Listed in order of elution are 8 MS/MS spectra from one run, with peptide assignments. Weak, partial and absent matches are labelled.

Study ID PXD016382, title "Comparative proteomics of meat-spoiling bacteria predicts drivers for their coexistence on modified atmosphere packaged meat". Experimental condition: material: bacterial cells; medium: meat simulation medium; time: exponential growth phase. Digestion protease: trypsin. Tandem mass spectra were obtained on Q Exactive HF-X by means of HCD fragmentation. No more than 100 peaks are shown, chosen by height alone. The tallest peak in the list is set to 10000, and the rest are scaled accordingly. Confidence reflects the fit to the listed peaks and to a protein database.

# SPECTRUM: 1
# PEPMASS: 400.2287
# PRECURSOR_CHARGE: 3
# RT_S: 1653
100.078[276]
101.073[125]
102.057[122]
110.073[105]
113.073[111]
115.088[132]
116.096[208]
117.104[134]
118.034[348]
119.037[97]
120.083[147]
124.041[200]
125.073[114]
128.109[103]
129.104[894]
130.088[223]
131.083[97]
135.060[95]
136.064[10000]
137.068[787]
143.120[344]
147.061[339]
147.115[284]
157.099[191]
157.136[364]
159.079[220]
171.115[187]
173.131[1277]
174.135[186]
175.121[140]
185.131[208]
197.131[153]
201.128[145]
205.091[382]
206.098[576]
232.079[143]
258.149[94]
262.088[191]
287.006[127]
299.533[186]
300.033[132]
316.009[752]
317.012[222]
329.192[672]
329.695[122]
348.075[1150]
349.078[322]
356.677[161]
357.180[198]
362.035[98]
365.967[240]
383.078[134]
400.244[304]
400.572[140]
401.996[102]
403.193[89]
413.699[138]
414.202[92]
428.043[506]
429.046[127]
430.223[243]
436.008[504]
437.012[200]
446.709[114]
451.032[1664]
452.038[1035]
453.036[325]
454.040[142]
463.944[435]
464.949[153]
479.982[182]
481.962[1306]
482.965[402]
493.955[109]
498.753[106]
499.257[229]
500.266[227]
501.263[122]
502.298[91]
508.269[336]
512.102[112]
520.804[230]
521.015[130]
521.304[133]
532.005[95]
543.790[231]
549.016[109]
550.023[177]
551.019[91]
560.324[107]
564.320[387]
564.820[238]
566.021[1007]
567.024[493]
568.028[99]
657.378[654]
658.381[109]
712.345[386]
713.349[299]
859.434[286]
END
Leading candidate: none found

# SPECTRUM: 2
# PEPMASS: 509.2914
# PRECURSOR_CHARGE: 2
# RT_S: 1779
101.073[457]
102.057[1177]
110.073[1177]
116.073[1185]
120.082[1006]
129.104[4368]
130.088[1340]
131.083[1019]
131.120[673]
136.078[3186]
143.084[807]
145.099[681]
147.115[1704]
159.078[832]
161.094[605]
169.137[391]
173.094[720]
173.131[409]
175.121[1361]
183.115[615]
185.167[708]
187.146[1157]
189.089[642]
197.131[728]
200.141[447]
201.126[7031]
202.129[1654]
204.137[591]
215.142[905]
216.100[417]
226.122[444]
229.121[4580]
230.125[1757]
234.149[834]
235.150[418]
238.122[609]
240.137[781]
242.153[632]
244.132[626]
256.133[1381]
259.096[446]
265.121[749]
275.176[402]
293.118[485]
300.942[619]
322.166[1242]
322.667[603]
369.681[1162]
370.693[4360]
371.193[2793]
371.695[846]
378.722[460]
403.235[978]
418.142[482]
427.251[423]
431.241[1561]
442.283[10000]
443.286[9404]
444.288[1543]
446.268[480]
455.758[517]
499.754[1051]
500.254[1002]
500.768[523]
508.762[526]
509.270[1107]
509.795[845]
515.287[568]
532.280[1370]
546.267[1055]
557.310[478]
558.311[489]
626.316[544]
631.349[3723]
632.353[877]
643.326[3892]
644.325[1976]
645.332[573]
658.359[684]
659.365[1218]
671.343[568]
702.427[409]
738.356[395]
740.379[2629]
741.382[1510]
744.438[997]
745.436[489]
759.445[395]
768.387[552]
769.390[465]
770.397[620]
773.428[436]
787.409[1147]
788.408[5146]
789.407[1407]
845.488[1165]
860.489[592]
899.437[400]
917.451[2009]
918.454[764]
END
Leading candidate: no peptide assigned

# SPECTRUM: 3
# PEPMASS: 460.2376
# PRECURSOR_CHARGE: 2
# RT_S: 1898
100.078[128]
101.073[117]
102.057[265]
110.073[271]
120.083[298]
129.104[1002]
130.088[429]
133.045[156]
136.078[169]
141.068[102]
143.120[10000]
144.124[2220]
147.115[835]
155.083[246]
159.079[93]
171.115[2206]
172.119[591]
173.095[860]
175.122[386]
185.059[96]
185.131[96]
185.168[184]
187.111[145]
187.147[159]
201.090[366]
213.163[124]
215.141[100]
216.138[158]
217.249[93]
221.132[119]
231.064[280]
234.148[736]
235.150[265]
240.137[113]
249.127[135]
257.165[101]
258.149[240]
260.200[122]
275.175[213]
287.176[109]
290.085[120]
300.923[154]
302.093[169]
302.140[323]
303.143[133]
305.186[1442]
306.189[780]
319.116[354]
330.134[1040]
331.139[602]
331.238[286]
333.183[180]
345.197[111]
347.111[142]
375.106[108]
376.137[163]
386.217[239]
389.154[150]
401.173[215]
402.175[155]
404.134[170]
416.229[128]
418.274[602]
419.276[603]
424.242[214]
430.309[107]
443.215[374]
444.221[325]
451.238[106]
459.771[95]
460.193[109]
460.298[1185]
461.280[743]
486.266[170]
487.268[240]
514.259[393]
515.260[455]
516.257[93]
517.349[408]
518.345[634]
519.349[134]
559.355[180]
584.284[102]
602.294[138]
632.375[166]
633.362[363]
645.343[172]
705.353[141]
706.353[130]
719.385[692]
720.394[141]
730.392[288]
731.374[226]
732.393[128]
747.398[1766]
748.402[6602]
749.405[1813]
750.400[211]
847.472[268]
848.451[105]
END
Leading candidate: AEC[+57.0215]EVALK
Estimated confidence: 0.90
Matched peaks: 147.12 = y1, 260.20 = y2, 331.24 = y3, 430.31 = y4, 559.36 = y5, 719.39 = y6, 201.09 = b2, 129.10 = y1-H2O, 130.09 = y1-NH3, 173.10 = a2, 102.06 = Imm-E, 133.05 = Imm-C(cam), 720.39 = y6 iso1

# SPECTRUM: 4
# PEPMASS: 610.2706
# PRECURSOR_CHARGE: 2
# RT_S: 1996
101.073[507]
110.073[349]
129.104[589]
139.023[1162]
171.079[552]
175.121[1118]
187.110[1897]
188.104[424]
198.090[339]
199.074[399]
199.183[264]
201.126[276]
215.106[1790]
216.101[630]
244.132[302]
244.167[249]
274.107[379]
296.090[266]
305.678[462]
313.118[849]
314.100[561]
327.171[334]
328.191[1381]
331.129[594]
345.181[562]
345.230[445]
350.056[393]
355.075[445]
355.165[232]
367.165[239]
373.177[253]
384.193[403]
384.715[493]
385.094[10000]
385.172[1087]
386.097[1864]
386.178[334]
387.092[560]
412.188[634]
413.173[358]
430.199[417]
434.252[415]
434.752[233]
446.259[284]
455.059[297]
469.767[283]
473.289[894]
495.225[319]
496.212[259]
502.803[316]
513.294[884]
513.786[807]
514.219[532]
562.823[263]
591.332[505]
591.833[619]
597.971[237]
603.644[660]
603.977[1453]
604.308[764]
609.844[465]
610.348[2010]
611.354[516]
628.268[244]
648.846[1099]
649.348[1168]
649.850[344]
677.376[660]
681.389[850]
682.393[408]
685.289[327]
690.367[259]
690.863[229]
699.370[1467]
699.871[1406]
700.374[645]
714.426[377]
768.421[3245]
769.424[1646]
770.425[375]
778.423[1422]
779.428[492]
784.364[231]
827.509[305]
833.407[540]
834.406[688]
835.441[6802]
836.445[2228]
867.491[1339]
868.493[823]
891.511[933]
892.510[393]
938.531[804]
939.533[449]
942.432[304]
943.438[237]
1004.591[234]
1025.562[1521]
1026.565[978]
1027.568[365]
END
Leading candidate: unassigned

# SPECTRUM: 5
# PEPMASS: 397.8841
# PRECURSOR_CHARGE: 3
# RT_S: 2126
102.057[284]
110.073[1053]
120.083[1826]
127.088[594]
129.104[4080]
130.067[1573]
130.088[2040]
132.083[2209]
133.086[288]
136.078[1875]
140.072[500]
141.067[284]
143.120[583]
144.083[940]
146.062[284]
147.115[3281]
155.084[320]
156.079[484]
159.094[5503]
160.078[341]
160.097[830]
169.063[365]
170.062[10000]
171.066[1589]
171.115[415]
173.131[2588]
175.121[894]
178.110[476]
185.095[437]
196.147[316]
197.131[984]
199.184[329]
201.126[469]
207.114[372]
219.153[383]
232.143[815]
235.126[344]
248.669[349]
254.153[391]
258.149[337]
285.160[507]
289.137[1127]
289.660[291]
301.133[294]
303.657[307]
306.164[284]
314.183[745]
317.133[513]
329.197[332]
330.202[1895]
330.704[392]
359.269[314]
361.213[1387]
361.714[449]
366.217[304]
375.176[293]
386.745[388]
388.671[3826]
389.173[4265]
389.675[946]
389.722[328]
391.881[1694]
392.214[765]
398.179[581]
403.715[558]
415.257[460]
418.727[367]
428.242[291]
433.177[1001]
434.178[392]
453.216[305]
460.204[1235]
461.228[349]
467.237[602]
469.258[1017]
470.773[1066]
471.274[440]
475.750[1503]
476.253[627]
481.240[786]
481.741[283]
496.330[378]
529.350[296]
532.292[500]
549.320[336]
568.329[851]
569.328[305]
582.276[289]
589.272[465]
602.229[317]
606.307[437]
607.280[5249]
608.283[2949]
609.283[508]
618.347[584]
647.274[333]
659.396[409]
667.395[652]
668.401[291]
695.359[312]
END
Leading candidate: QLNDYLNRR
Estimated confidence: 0.70
Runners-up: other, probability 0.30
Matched peaks: 175.12 = y1, 361.21 = y5++, 418.73 = y6++, 475.75 = y7++, 532.29 = y8++, 428.24 = y3-NH3, 467.24 = y7-NH3++, 453.22 = b4-H2O, 391.88 = prec-H2O+++, 136.08 = Imm-Y, 361.71 = y5++ iso1, 392.21 = prec-H2O+++ iso1, 476.25 = y7++ iso1

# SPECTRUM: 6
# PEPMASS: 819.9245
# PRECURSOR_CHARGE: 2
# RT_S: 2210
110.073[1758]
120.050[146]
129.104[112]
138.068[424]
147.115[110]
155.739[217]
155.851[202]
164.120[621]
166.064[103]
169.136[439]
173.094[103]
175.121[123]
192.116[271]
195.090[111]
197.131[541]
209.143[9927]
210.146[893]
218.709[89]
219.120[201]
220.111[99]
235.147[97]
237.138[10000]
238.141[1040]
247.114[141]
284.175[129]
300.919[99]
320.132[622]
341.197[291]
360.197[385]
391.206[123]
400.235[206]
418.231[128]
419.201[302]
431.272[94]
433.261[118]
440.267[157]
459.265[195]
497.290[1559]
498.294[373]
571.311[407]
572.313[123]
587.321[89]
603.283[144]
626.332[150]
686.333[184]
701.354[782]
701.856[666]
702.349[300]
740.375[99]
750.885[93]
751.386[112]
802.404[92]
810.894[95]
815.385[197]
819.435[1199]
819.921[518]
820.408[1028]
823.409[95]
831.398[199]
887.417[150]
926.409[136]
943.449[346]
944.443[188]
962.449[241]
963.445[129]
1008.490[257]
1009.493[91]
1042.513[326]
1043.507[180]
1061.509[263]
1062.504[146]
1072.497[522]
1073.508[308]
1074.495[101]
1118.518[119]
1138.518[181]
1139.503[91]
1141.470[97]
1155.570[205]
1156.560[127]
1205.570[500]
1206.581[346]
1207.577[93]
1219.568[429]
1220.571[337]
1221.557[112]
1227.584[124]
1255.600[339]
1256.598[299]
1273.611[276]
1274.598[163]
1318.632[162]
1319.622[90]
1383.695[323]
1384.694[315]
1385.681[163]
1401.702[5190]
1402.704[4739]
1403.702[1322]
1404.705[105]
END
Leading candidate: no reliable match

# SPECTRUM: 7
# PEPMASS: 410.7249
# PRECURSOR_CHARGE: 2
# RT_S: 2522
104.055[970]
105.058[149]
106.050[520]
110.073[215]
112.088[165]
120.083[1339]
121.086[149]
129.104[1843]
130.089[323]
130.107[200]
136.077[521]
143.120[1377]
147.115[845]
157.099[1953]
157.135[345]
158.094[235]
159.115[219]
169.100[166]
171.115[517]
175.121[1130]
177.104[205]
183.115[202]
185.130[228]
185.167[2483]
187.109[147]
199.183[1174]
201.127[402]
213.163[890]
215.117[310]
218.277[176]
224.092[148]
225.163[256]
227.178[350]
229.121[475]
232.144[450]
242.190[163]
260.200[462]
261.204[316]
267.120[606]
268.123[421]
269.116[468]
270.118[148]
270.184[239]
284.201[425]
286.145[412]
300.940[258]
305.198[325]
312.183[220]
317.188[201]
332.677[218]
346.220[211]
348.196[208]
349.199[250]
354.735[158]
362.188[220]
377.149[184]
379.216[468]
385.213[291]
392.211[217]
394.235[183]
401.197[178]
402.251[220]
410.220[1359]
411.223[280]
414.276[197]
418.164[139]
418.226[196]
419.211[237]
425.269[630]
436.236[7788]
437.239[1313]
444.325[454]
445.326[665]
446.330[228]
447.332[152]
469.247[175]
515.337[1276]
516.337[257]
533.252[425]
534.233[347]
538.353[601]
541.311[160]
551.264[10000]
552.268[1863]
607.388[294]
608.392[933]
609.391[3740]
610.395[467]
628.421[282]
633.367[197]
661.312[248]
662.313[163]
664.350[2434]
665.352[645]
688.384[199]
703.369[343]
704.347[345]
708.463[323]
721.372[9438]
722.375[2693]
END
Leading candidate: none found

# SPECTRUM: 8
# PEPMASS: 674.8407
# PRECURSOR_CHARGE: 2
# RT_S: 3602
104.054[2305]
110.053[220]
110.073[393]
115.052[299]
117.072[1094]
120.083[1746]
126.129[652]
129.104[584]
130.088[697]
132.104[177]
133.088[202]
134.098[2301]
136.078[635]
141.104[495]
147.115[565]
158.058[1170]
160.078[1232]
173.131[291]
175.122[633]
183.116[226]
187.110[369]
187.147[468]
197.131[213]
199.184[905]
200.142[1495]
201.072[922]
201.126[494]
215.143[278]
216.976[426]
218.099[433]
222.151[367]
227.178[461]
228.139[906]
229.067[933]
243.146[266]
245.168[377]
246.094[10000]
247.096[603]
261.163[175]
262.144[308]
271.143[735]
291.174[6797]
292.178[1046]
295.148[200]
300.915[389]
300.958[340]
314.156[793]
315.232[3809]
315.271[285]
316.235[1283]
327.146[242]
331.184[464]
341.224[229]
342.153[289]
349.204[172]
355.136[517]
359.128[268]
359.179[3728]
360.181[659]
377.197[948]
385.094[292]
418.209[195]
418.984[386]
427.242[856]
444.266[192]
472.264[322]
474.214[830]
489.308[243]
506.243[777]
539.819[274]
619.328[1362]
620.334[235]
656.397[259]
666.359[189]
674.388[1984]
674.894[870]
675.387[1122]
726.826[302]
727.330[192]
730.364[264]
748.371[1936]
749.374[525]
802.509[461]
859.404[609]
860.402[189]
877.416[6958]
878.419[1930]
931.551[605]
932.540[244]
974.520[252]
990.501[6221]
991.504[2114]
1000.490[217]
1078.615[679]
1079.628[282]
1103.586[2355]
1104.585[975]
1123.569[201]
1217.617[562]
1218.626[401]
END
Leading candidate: unassigned